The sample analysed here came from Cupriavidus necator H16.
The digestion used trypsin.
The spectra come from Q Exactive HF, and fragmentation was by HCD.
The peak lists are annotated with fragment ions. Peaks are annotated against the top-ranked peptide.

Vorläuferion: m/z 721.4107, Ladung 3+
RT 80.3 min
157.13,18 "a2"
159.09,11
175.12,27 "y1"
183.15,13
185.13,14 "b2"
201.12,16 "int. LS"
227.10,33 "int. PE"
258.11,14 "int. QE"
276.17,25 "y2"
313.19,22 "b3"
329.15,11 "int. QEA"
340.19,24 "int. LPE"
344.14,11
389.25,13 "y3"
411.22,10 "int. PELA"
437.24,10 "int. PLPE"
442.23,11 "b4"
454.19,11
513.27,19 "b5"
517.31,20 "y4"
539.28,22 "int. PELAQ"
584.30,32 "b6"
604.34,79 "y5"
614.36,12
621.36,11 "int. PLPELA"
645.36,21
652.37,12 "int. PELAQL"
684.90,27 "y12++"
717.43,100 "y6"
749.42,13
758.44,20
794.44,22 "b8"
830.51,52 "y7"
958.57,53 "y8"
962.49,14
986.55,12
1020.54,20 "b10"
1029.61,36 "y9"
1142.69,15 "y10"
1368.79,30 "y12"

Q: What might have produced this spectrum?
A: ALQEAAPLPELAQLLSQLTR (secure, 99%)